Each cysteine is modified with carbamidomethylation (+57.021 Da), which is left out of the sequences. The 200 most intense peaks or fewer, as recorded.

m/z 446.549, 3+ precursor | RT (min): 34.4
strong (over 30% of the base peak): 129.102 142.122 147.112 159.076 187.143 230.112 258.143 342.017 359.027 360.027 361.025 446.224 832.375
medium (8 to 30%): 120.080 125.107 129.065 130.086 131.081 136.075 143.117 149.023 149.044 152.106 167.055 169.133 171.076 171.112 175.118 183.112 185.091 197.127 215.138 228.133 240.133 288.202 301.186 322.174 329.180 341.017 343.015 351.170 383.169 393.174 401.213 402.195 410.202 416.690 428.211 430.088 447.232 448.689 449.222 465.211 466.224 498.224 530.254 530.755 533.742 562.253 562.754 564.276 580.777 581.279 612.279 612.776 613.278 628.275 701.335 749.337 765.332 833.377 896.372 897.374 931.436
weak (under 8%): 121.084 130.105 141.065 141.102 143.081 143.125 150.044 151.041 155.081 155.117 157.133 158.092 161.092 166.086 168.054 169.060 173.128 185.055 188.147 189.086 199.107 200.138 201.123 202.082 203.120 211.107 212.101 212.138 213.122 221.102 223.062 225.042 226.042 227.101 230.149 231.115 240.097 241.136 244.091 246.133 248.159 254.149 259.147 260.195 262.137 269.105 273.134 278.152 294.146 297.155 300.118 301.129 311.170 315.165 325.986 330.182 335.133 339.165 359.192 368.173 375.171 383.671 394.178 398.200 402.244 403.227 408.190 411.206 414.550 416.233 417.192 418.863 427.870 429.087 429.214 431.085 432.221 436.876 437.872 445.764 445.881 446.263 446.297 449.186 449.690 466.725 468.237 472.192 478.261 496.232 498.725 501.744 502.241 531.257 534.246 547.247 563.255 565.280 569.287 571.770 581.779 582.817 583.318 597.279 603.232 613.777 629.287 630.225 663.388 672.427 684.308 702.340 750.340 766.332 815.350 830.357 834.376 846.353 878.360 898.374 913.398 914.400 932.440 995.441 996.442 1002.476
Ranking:
#1 LTGAVMHYGNM(ox)K | strong
#2 LTGAVM(ox)HYGNMK | very weak
These differ only in where the modification sits.
Molecular formula: C57H92N16O17S2 | Calculated mass: 1336.6268 Da | Matched intensity: 42% | Measured neutral mass: 1336.625 Da | Residues the ladder does not order: L1-T2
Annotation for the leading candidate: 129.102 is y1-18 | 130.086 is y1-17 | 130.105 is y1-18 M+1 | 136.075 is Imm-Y | 147.112 is y1 | 187.143 is a2 | 188.147 is a2 M+1 | 197.127 is b2-18 | 212.101 is int TGA-18 | 215.138 is b2 | 228.133 is int GAV | 230.112 is int TGA | 230.149 is y2-64 | 231.115 is int TGA M+1 | 254.149 is b3-18 | 294.146 is y2 | 329.180 is int TGAV | 330.182 is int TGAV M+1 | 335.133 is int YGN | 351.170 is y6-64^2+ | 368.173 is int VMH | 375.171 is y10^3+ | 383.169 is y6^2+ | 383.671 is y6^2+ M+1 | 401.213 is y4-64 | 408.190 is y3 | 416.690 is y7-64^2+ | 417.192 is y7-64^2+ M+1 | 428.211 is b8-18^2+ | 448.689 is y7^2+ | 449.186 is y7^2+ M+1 | 449.690 is y7^2+ M+2 | 465.211 is y4 | 466.224 is y8-64^2+ | 466.725 is y8-64^2+ M+1 | 472.192 is int HYGN | 498.224 is y8^2+ | 498.725 is y8^2+ M+1 | 501.744 is y9-64^2+ | 502.241 is y9-64^2+ M+1 | 530.254 is y10-64^2+ | 530.755 is y10-64^2+ M+1 | 531.257 is y10-64^2+ M+2 | 533.742 is y9^2+ | 534.246 is y9^2+ M+1 | 562.253 is y10^2+ | 562.754 is y10^2+ M+1 | 563.255 is y10^2+ M+2 | 564.276 is y5-64 | 565.280 is y5-64 M+1 | 628.275 is y5 | 701.335 is y6-64 | 702.340 is y6-64 M+1 | 765.332 is y6 | 766.332 is y6 M+1 | 832.375 is y7-64 | 833.377 is y7-64 M+1 | 834.376 is y7-64 M+2 | 896.372 is y7 | 897.374 is y7 M+1 | 898.374 is y7 M+2 | 931.436 is y8-64 | 932.440 is y8-64 M+1 | 995.441 is y8 | 996.442 is y8 M+1 | 1002.476 is y9-64

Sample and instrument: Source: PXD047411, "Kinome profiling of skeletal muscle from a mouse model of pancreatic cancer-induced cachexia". Material from Mus musculus was analysed. Recorded for this sample: strain: C57BL/6J; material: quadriceps muscle; extract: multiplexed kinase inhibitor bead enrichment. Digestion enzyme: trypsin. The spectra come from Q Exactive HF, and fragmentation was by HCD.